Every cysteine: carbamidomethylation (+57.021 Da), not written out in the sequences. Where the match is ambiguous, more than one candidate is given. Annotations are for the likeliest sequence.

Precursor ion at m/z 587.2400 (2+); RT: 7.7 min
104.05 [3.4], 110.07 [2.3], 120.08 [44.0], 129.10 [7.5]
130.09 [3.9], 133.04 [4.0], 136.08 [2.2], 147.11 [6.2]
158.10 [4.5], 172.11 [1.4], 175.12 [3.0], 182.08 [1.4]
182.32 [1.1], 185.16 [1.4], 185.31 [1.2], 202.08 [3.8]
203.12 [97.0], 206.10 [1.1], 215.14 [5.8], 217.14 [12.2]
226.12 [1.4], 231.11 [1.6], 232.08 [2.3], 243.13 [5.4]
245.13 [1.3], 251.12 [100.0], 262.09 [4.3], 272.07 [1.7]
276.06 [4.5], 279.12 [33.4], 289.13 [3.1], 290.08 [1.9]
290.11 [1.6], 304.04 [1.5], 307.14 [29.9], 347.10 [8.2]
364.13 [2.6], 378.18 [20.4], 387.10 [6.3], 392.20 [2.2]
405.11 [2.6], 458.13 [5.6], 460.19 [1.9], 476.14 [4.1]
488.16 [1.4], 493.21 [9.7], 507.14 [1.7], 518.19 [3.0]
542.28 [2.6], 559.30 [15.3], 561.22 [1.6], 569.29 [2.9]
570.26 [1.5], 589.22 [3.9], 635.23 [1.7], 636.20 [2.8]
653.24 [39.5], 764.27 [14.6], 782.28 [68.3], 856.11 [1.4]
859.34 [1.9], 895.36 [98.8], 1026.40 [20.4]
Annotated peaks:
147.11 y1 +K
307.14 y2 +C
378.18 y3 +A
493.21 y4 +D
653.24 y5 +C
782.28 y6 +E
895.36 y7 +I
1026.40 y8 +M
279.12 b2 +FM
392.20 b3 +I
129.10 y1-H2O
130.09 y1-NH3
289.13 y2-H2O
290.11 y2-NH3
635.23 y5-H2O
764.27 y6-H2O
251.12 a2
215.14 internal IE-CO
217.14 internal MI-CO
232.08 internal AC
243.13 internal IE
245.13 internal MI
272.07 internal EC-H2O
276.06 internal CD
290.08 internal EC
347.10 internal CDA
387.10 internal ECD-H2O
405.11 internal ECD
476.14 internal ECDA
518.19 internal IECD
104.05 immonium M
120.08 immonium F
133.04 immonium C(cam)
Putative peptide: FMIECDACK (prob. 99%)
Chemical formula: C48H76N12O16S3
Theoretical neutral mass: 1172.4664 Da
Error: -0.8 ppm
Bonds covered: 8 of 8

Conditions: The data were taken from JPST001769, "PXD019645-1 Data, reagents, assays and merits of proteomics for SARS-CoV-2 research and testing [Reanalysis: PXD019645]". Digestion: trypsin. Data acquired on Orbitrap Fusion Lumos.